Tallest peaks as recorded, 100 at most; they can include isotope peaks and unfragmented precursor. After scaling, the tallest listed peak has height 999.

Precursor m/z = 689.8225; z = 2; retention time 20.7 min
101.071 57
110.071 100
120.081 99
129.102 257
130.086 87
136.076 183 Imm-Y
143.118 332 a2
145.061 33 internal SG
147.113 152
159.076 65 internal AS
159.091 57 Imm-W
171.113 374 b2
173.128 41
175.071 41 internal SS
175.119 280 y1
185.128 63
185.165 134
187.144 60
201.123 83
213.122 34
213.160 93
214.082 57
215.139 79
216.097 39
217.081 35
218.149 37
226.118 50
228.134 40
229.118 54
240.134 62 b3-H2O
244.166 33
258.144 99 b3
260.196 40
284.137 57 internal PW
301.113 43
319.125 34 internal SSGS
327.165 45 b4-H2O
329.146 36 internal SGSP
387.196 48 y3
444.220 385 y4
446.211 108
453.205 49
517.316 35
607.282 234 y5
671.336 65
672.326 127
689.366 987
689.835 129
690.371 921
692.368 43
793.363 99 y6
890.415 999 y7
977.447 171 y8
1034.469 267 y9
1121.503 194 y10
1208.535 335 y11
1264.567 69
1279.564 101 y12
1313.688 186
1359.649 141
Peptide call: VASSGSPWYGPDR
Reliability: firm, 99%
PTMs: none
Elemental formula: C61H87N17O20
Monoisotopic mass: 1377.6313 Da
Precursor error: -0.6 ppm
Explained intensity: 49%
Cleavages seen: 11 of 12
Neutral mass: 1377.630 Da
Order not fixed by the main ion series: P11-D12

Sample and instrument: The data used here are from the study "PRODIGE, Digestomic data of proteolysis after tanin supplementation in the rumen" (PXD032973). The sample was sourced from Medicago x varia. The study examines how tannin supplementation affects the fate of dietary alfalfa protein along the ruminant digestive tract, using a dynamic in vitro digester under controlled conditions. Peptides and proteins released during digestion were identified by high-resolution LC-MS/MS with label-free quantitation. Proteins were subjected to digestion with trypsin.